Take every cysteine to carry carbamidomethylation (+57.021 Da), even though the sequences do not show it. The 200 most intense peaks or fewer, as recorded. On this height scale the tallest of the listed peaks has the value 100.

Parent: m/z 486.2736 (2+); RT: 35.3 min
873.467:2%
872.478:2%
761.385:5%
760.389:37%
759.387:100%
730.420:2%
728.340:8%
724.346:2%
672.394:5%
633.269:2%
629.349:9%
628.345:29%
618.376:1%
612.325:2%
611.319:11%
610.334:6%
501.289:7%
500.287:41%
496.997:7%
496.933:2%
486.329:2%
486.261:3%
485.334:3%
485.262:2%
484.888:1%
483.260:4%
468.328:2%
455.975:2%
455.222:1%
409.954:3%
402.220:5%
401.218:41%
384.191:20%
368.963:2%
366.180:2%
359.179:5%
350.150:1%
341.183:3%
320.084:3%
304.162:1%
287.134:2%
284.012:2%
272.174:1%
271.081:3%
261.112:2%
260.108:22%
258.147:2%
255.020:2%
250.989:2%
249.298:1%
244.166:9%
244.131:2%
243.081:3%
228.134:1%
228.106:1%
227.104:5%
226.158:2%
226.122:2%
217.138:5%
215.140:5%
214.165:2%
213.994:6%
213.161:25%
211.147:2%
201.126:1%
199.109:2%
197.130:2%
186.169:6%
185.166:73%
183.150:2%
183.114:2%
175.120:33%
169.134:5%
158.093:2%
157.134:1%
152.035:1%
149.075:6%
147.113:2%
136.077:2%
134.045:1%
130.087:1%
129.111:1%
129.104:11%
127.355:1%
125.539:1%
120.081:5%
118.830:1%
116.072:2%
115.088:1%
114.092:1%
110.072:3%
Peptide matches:
1. VIMQVPER 99%
Mods: none
Backbone bonds with an ion: 7 of 7
Species: Homo sapiens
Observed mass: 970.533 Da
Order taken from the database: none
Assignments: 158.09 y1-NH3; 169.13 VP-CO internal; 175.12 y1; 185.17 a2; 186.17 a2 M+1; 197.13 VP internal; 199.11 PE-CO internal; 213.16 b2; 214.17 b2 M+1; 227.10 PE internal; 228.11 PE internal M+1; 228.13 QV internal; 260.11 MQ internal; 261.11 MQ internal M+1; 287.13 y2-NH3; 304.16 y2; 359.18 MQV internal; 384.19 y3-NH3; 401.22 y3; 402.22 y3 M+1; 483.26 y4-NH3; 500.29 y4; 501.29 y4 M+1; 610.33 y5-H2O; 611.32 y5-NH3; 612.33 y5-NH3 M+1; 628.35 y5; 629.35 y5 M+1; 759.39 y6; 760.39 y6 M+1; 872.48 y7

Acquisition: organism=Homo sapiens. Fragmentation technique: HCD.